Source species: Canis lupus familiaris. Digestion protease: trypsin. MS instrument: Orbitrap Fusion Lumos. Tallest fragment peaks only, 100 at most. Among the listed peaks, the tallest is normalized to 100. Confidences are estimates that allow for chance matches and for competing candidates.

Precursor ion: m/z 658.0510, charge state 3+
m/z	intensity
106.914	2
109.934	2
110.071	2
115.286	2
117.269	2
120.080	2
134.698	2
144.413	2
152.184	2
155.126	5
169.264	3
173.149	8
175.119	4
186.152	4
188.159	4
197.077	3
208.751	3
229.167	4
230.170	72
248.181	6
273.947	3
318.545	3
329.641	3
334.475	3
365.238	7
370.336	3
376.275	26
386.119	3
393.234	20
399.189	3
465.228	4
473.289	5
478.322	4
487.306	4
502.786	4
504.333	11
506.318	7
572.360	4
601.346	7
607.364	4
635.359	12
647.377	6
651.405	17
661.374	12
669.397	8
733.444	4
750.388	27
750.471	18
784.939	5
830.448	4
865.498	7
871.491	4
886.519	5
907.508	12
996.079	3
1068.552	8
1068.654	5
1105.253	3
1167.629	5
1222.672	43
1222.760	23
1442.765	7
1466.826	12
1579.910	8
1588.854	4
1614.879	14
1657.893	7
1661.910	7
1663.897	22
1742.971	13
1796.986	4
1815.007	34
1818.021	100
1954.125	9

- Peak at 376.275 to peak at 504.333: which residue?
  Taking the difference yields 128.058, in agreement with glutamine (Q), residue mass 128.059.

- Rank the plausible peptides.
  {"(tmt)-YIEDK(tmt)DVFQK(tmt)": "very high, 99%"}

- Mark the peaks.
  376.275 = y1+; 504.333 = y2+; 651.405 = y3+; 750.471 = y4+; 865.498 = y5+; 1222.760 = y6+; 669.397 = y7++; 1466.826 = y8+; 1579.910 = y9+; 393.234 = b1+; 506.318 = b2+; 635.359 = b3+; 750.388 = b4+; 1222.672 = b6+; 661.374 = b7++; 487.306 = y2-NH3+; 733.444 = y4-NH3+; 365.238 = a1+; 478.322 = a2+; 607.364 = a3+; 572.360 = int(K(tmt)DV); 120.080 = Imm-F; 230.170 = cleaved tag

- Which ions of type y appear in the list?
  y1, y2, y3, y4, y5, y6, y7, y8 and y9.

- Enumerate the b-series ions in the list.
  b1, b2, b3, b4, b6 and b7.

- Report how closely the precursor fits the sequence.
  Calculation gives m/z 658.0501, hence an error of +1.3 ppm.